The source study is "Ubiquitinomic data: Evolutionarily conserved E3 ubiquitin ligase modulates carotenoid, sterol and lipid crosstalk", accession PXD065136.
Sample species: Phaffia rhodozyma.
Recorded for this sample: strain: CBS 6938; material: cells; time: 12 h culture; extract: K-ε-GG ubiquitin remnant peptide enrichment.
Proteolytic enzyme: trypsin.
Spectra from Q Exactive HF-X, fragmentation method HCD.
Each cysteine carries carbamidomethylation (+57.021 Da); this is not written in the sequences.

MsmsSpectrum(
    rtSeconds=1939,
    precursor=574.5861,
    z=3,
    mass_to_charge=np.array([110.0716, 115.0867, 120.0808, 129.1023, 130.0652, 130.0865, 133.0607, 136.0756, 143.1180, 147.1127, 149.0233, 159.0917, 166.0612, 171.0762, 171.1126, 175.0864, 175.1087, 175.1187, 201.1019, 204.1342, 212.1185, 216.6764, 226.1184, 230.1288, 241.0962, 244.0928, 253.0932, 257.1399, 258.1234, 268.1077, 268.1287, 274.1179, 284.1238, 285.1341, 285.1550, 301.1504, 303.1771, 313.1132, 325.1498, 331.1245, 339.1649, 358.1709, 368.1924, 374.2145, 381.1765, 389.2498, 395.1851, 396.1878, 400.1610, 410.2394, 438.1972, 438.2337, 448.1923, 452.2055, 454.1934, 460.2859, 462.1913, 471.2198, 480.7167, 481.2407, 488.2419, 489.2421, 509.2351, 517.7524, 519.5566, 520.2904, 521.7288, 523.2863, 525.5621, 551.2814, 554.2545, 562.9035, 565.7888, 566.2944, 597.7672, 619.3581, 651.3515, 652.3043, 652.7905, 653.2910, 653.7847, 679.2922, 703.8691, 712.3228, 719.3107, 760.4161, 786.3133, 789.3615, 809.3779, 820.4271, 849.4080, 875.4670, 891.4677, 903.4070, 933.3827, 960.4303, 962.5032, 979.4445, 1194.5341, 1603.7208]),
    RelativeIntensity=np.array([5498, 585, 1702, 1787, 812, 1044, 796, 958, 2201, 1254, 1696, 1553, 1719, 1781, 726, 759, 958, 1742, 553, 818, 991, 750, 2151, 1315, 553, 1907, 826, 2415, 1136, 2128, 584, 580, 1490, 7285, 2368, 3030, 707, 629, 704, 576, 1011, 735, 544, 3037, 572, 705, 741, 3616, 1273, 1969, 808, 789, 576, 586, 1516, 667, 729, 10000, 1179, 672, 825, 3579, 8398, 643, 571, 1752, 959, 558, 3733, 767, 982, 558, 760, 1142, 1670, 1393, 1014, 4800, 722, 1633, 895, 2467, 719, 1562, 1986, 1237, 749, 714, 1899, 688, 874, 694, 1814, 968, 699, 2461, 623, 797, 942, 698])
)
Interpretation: FHDQSFGGGHYDAAGR
Match confidence: 0.99
Also possible: none found
Modified residues: none
Molecular formula: C75H100N24O24
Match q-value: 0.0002
Protein: Microtubule-binding protein involved in cell cycle control (A0A0F7SQP9)
Position in protein: 102-117
Protein's organism: Phaffia rhodozyma
Fragment ions:
- imm H, 110.0716
- imm F, 120.0808
- imm Y, 136.0756
- y1, 175.1187
- a2, 257.1399
- b2, 285.1341
- y3, 303.1771
- internal DQS-H2O, 313.1132
- internal DQS, 331.1245
- y4, 374.2145
- y7²⁺, 395.1851
- b3, 400.1610
- y9²⁺, 452.2055
- y10²⁺, 480.7167
- y5, 489.2421
- y15³⁺, 525.5621
- y11²⁺, 554.2545
- y12²⁺, 597.7672
- y6, 652.3043
- y13-H2O²⁺, 652.7905
- y14²⁺, 719.3107
- y7, 789.3615
- y9, 903.4070
- b9, 933.3827
- y10, 960.4303
- y12, 1194.5341